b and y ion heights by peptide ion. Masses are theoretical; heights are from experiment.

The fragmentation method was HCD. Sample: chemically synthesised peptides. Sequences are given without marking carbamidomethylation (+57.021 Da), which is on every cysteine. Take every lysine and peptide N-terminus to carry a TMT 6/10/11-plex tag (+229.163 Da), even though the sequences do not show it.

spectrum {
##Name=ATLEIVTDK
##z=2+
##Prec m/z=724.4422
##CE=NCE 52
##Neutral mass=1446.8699
M/Z, rel. int., annotation
301.207, 1.00, b1
376.276, 0.40, y1
402.255, 0.93, b2
491.303, 0.06, y2
515.339, 0.34, b3
592.350, 0.06, y3
644.382, 0.44, b4
691.419, 0.02, y4
757.466, 0.04, b5
}

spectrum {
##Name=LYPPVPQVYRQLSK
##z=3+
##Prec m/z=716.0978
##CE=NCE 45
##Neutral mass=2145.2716
M/Z, rel. int., annotation
343.254, 1.00, b1
376.276, 0.43, y1
463.308, 0.17, y2
506.318, 0.72, b2
512.311, 0.02, y6²⁺
576.392, 0.10, y3
603.370, 0.06, b3
674.401, 0.18, y9²⁺
704.450, 0.11, y4
723.935, 0.03, y10²⁺
772.462, 0.09, y11²⁺
799.492, 0.16, b5
820.988, 0.15, y12²⁺
842.493, 0.02, b12²⁺
1023.615, 0.02, y6
1024.603, 0.03, b7
1123.671, 0.02, b8
1347.795, 0.22, y9
1543.916, 0.09, y11
1640.969, 0.04, y12
}

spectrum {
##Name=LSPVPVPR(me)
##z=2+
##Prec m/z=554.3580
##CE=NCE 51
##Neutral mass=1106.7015
M/Z, rel. int., annotation
189.135, 0.38, y1
286.187, 0.23, y2
343.254, 0.50, b1
385.256, 0.02, y3
430.286, 1.00, b2
482.309, 0.15, y4
527.339, 0.09, b3
581.377, 0.01, y5
626.407, 0.49, b4
678.430, 0.05, y6
723.460, 0.01, b5
765.462, 0.03, y7
}

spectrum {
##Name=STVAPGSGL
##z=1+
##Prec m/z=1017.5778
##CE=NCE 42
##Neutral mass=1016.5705
M/Z, rel. int., annotation
132.102, 0.02, y1
189.123, 0.04, y2
276.155, 0.02, y3
317.202, 0.37, b1
333.177, 0.01, y4
418.250, 1.00, b2
430.230, 0.09, y5
501.267, 0.01, y6
517.318, 0.49, b3
588.355, 0.16, b4
}

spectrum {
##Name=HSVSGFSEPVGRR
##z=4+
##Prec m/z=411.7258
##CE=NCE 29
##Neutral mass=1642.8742
M/Z, rel. int., annotation
175.119, 0.31, y1
184.118, 0.17, b1²⁺
227.634, 0.18, b2²⁺
277.168, 0.02, b3²⁺
292.685, 0.41, y5²⁺
320.684, 0.04, b4²⁺
349.195, 0.04, b5²⁺
357.206, 0.04, y6²⁺
367.229, 0.50, b1
388.242, 0.04, y3
400.722, 0.24, y7²⁺
454.261, 0.49, b2
466.245, 0.02, b7²⁺
474.257, 0.15, y8²⁺
487.310, 0.03, y4
502.767, 0.36, y9²⁺
546.283, 1.00, y10²⁺
553.330, 0.06, b3
579.293, 0.01, b9²⁺
584.363, 0.12, y5
595.817, 0.07, y11²⁺
639.333, 0.02, y12²⁺
640.362, 0.02, b4
657.338, 0.02, b11²⁺
697.383, 0.06, b5
713.405, 0.02, y6
800.437, 0.03, y7
844.451, 0.01, b6
931.484, 0.01, b7
}

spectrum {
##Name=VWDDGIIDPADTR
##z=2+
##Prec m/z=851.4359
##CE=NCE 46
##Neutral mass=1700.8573
M/Z, rel. int., annotation
175.119, 0.24, y1
276.167, 1.00, y2
329.239, 0.20, b1
391.194, 0.02, y3
515.318, 0.03, b2
559.283, 0.26, y5
630.345, 0.07, b3
745.372, 0.09, b4
802.393, 0.10, b5
915.477, 0.02, b6
}

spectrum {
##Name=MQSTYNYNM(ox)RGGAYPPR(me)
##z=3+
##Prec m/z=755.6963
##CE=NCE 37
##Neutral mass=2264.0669
M/Z, rel. int., annotation
189.135, 0.78, y1
286.187, 0.28, y2
361.211, 0.70, b1
383.240, 0.76, y3
444.246, 0.43, y8²⁺
489.269, 0.50, b2
546.303, 0.26, y4
576.301, 0.27, b3
674.362, 0.22, y6
677.349, 0.76, b4
731.383, 1.00, y7
840.412, 0.44, b5
860.393, 0.30, b13²⁺
941.924, 0.28, b14²⁺
954.455, 0.64, b6
1117.519, 0.25, b7
1231.562, 0.16, b8
}

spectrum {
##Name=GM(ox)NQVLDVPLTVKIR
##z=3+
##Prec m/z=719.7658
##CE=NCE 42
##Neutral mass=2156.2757
M/Z, rel. int., annotation
175.119, 0.48, y1
287.192, 0.27, b1
288.203, 0.11, y2
323.234, 0.03, y3²⁺
372.768, 0.04, y4²⁺
423.292, 0.07, y5²⁺
434.227, 0.14, b2
479.834, 0.04, y6²⁺
528.361, 1.00, y7²⁺
548.270, 0.12, b3
577.895, 0.58, y8²⁺
635.408, 0.03, y9²⁺
645.461, 0.07, y3
676.329, 0.28, b4
691.950, 0.03, y10²⁺
744.529, 0.08, y4
775.397, 0.10, b5
845.577, 0.15, y5
888.481, 0.01, b6
958.661, 0.12, y6
1003.508, 0.11, b7
1055.714, 0.70, y7
1102.576, 0.01, b8
1154.782, 0.14, y8
1269.809, 0.10, y9
1382.893, 0.08, y10
1481.962, 0.01, y11
}